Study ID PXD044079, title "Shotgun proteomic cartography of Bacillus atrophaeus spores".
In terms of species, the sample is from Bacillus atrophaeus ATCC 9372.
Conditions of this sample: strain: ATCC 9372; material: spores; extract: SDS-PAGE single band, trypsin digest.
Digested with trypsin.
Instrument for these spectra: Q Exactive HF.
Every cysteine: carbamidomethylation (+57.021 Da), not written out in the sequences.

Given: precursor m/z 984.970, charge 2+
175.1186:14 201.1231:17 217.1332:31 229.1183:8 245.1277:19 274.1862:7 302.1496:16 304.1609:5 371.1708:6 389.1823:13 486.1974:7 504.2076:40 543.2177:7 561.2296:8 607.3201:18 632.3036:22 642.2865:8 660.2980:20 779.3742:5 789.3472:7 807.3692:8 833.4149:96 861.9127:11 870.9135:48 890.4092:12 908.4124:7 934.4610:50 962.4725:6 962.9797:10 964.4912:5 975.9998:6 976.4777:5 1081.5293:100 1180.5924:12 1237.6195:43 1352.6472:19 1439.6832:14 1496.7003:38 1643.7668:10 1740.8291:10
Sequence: EVPFGSDGVFTPEGFVER
Est. probability: 99%
Mods: none
Formula: C90H129N21O29
Calculated monoisotopic mass: 1967.9265 Da
Matched intensity: 82%
Source protein: Methionine--tRNA ligase (metG, A0ABM5M3D2)
Measured neutral mass: 1967.925 Da
Order not shown by the fragments: E1-V2, P12-E13, G14-V16
Identified fragments: y1 +R 175.1186, y2 +E 304.1609, y5 +GFV 607.3201, y7 +PE 833.4149, y8 +T 934.4610, y9 +F 1081.5293, y10 +V 1180.5924, y11 +G 1237.6195, y12 +D 1352.6472, y13 +S 1439.6832, y14 +G 1496.7003, y15 +F 1643.7668, y16 +P 1740.8291, y16++ 870.9135, b2 +EV 229.1183, b8 789.3472, y16-H2O++ 861.9127, a2 201.1231, internal PF-CO 217.1332, internal PF 245.1277, internal PFG 302.1496, internal PFGS 389.1823, internal PFGSD 504.2076, internal PFGSDG 561.2296